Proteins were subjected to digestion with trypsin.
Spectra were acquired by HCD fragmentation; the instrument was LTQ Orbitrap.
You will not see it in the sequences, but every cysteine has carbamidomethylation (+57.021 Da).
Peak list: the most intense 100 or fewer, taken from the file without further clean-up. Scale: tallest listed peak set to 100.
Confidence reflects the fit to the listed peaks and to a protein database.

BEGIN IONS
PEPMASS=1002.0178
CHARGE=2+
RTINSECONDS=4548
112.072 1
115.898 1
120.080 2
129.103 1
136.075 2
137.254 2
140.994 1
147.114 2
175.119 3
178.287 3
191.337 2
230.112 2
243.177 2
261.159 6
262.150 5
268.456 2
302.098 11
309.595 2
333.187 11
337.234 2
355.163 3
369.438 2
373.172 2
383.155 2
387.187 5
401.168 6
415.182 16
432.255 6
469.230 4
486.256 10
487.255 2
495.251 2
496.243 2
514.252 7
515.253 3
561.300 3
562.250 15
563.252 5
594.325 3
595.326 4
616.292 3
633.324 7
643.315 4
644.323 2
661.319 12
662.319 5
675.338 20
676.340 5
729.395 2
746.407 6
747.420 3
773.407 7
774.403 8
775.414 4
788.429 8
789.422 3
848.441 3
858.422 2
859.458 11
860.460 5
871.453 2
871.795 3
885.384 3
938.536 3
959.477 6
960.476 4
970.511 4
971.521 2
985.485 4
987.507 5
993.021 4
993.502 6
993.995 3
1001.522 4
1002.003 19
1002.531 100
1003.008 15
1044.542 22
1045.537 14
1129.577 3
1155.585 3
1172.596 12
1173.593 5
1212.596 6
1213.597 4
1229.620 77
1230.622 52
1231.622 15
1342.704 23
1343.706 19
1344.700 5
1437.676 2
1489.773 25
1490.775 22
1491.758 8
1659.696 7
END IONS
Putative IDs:
  VN[Deamidated]GEIFIGQGQALNEVASR, probability 0.95
Mods: deamidation on N2
Theoretical neutral mass: 2002.0120 Da
Precursor mass error: +4.5 ppm
Share of listed intensity explained: 66%
Backbone bonds with an ion: 15 of 18
Stretches of unproven order: V1-E4
Peak annotations:
Imm-F: 120.080
y1: 175.119
int IF: 261.159
y2: 262.150
int N[Deamidated]GE: 302.098
y3: 333.187
a4: 373.172
b4-H2O: 383.155
int EVAS: 387.187
b4: 401.168
int N[Deamidated]GEI: 415.182
y4: 432.255
a5: 486.256
a5 13C: 487.255
b5-H2O: 496.243
b5: 514.252
b5 13C: 515.253
y5: 561.300
a6: 633.324
b6-H2O: 643.315
b6-H2O 13C: 644.323
b6: 661.319
b6 13C: 662.319
y6: 675.338
y6 13C: 676.340
a7: 746.407
b7: 774.403
y7: 788.429
y8: 859.458
y8 13C: 860.460
b9: 959.477
b9 13C: 960.476
y9: 987.507
parent-H2O^2: 993.021
parent-NH3^2: 993.502
y10: 1044.542
y10 13C: 1045.537
y11-NH3: 1155.585
y11: 1172.596
y11 13C: 1173.593
y12-NH3: 1212.596
y12-NH3 13C: 1213.597
y12: 1229.620
y12 13C: 1230.622
y12 13C2: 1231.622
y13: 1342.704
y13 13C: 1343.706
y13 13C2: 1344.700
y14: 1489.773
y14 13C: 1490.775